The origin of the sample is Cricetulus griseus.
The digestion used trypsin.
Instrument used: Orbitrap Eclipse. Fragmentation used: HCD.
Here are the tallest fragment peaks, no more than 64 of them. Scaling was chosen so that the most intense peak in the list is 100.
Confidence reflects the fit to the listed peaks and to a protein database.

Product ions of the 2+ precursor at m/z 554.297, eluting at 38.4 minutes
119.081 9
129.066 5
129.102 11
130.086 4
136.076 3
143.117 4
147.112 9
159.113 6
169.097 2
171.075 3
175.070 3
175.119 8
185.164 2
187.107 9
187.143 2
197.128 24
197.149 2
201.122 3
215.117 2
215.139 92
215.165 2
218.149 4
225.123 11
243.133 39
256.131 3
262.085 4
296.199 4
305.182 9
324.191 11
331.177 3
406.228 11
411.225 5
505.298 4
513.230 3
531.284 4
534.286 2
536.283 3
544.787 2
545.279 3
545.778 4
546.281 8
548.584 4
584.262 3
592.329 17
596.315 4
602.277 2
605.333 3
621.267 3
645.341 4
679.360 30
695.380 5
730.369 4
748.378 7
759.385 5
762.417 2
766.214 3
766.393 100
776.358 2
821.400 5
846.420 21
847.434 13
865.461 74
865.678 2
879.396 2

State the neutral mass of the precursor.
1106.579 Da [(m/z − 1.00728) × 2].

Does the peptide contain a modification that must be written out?
Modifications to report: none.

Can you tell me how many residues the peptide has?
It contains 11 residues.

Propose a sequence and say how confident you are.
EIVSSSVTSAK
Confidence in the match: firm, 99%

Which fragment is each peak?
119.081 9 ?
129.066 5 ?
129.102 11 y1-H2O
130.086 4 y1-NH3
136.076 3 ?
143.117 4 ?
147.112 9 y1
159.113 6 int. VS-CO
169.097 2 int. VS-H2O
171.075 3 ?
175.070 3 int. SS
175.119 8 ?
185.164 2 ?
187.107 9 int. VS
187.143 2 ?
197.128 24 ?
197.149 2 ?
201.122 3 y2-NH3
215.117 2 ?
215.139 92 a2
215.165 2 ?
218.149 4 y2
225.123 11 b2-H2O
243.133 39 b2
256.131 3 ?
262.085 4 ?
296.199 4 ?
305.182 9 y3
324.191 11 b3-H2O
331.177 3 y7-H2O++
406.228 11 y4
411.225 5 b4-H2O
505.298 4 y5
513.230 3 ?
531.284 4 ?
534.286 2 ?
536.283 3 ?
544.787 2 ?
545.279 3 ?
545.778 4 ?
546.281 8 ?
548.584 4 ?
584.262 3 ?
592.329 17 y6
596.315 4 ?
602.277 2 ?
605.333 3 ?
621.267 3 ?
645.341 4 ?
679.360 30 y7
695.380 5 ?
730.369 4 ?
748.378 7 y8-H2O
759.385 5 ?
762.417 2 ?
766.214 3 ?
766.393 100 y8
776.358 2 ?
821.400 5 ?
846.420 21 ?
847.434 13 ?
865.461 74 y9
865.678 2 ?
879.396 2 ?
Likely co-fragmented peptide: TC[Carbamidomethyl]SNVNWAR (2+, m/z 554.25): y1 (175.119) | b2 (262.085) | y4 (546.281) | y5 (645.341) | y6 (759.385) | y7 (846.420)